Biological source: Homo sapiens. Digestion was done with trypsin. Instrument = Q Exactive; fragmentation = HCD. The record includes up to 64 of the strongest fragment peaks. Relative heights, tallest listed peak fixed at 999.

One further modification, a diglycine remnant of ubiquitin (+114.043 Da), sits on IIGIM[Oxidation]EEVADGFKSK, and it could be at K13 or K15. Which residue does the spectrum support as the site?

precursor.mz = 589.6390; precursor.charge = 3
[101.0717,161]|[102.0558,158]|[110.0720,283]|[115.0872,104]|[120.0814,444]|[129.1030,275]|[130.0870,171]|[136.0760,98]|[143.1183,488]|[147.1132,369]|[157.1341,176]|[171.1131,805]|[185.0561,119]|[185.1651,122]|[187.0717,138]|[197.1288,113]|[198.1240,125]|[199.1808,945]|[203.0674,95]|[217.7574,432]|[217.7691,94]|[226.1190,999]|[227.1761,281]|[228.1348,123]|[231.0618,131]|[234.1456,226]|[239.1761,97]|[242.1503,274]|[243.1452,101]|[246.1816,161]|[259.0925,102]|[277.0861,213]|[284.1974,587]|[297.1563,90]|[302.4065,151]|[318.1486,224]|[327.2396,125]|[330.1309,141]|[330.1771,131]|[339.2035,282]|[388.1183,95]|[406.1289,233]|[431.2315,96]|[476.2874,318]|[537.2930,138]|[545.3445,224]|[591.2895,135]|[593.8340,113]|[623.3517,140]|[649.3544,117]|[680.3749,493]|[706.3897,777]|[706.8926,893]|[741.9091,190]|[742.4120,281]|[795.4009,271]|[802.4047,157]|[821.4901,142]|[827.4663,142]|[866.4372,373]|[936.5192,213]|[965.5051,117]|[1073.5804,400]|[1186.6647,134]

The ions y_1 at 147.1132 and y_2 at 234.1456 fit K13 and not K15. site: K13 | peptide: IIGIM[Oxidation]EEVADGFK[GG]SK.

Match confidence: very strong
Annotated peaks: 147.1132 -> y_1, 234.1456 -> y_2, 476.2874 -> y_3, 623.3517 -> y_4, 680.3749 -> y_5, 795.4009 -> y_6, 866.4372 -> y_7, 965.5051 -> y_8, 227.1761 -> b_2, 284.1974 -> b_3, 802.4047 -> b_7, 129.1030 -> y_1-H2O, 130.0870 -> y_1-NH3, 199.1808 -> a_2, 318.1486 -> int(GIM[Oxidation]), 388.1183 -> int(M[Oxidation]EE-H2O), 406.1289 -> int(M[Oxidation]EE), 431.2315 -> int(IGIM[Oxidation]), 102.0558 -> E immonium, 120.0814 -> F immonium